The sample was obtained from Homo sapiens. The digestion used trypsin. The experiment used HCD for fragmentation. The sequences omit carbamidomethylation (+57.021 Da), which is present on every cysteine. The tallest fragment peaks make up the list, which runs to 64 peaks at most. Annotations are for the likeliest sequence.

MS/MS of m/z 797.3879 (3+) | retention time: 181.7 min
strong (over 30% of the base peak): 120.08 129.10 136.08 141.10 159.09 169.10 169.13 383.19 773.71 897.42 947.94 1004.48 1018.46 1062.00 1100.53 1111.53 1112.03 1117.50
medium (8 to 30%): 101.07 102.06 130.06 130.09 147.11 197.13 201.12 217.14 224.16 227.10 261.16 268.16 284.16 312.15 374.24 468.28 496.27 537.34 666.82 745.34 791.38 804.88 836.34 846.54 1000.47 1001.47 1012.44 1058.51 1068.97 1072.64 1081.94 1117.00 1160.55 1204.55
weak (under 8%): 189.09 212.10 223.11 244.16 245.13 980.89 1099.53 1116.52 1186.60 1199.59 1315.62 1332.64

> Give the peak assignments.
147.11 = y1; 261.16 = y2; 374.24 = y3; 1018.46 = y9; 1204.55 = y10; 1332.64 = y11; 666.82 = y11++; 804.88 = y13++; 897.42 = y15++; 947.94 = y16++; 1004.48 = y17++; 1062.00 = y18++; 1111.53 = y19++; 773.71 = y20+++; 169.10 = b2; 268.16 = b3; 383.19 = b4; 496.27 = b5; 1058.51 = b10; 1186.60 = b11; 129.10 = y1-H2O; 130.09 = y1-NH3; 1315.62 = y11-NH3; 141.10 = a2; 468.28 = a5; 791.38 = precursor-H2O+++; 169.13 = PV-CO internal; 197.13 = PV internal; 312.15 = PVD internal; 101.07 = immonium Q; 102.06 = immonium E; 120.08 = immonium F; 159.09 = immonium W; 1112.03 = y19++ 13C

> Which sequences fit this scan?
APVDITGQFEKWGEEEAELNK
ID confidence: 99%